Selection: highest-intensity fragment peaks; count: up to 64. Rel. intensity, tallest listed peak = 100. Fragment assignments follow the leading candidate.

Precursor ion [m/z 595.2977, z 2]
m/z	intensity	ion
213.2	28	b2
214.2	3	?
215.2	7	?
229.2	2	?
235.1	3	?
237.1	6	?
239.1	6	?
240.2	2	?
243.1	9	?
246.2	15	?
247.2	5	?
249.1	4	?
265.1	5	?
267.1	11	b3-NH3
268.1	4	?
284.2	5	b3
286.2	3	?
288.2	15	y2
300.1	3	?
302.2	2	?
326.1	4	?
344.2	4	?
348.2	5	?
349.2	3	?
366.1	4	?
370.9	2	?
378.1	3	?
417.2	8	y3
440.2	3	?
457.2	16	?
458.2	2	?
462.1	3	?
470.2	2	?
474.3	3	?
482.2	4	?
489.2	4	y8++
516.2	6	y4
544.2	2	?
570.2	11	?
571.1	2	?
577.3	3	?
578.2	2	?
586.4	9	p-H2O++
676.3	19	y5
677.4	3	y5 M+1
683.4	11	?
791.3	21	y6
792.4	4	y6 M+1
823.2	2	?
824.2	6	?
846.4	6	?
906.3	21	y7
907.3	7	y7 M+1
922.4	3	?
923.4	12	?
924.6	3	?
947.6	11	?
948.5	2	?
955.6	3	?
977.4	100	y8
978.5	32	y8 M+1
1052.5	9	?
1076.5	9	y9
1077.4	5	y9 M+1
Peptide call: LVADDC(cam)VEIR
Match probability: 99%
Mass error: -0.0 ppm
Backbone bonds with an ion: 8 of 9
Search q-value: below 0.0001
Species: Bacillus subtilis
Measured neutral mass: 1188.581 Da
Order not shown by the fragments: I9-R10

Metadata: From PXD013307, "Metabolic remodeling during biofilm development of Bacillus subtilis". The biological material was derived from Bacillus subtilis subsp. subtilis NCIB 3610 = ATCC 6051 = DSM 10. The sample: strain: NCIB 3610; material: pellicle biofilm cells; time: 28 h. Proteins were cut into peptides with trypsin. The peptide ions were fragmented by HCD. Fragment tolerance: 0.5 m/z.